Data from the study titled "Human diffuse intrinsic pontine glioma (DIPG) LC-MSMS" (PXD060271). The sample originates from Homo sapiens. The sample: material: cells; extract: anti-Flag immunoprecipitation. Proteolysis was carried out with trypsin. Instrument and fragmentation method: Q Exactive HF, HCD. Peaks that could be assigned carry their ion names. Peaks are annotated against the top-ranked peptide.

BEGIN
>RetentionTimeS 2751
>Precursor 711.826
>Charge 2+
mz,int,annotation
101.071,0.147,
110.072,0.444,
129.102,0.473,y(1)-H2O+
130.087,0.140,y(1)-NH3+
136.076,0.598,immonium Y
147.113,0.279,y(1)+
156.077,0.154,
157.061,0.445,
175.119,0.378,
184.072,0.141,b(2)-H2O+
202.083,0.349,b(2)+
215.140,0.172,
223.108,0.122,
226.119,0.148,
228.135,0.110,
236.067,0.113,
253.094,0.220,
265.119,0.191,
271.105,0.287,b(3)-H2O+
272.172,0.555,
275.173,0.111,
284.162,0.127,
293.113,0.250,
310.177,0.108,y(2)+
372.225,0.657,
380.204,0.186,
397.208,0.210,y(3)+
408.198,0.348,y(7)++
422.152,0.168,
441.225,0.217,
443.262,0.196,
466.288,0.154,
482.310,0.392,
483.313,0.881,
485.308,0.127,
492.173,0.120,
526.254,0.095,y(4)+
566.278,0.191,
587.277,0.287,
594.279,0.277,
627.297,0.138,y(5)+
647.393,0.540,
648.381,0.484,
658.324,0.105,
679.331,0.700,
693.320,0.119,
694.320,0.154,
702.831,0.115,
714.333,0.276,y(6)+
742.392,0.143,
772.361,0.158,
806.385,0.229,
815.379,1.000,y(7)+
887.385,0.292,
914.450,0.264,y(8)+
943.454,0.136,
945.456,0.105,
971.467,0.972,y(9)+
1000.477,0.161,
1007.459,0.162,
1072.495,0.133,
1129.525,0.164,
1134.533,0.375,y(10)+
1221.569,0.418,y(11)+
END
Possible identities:
1) (+57.02)-GSSYGVTSTESYK (uncertain, 60%)
Neutral mass: 1421.637 Da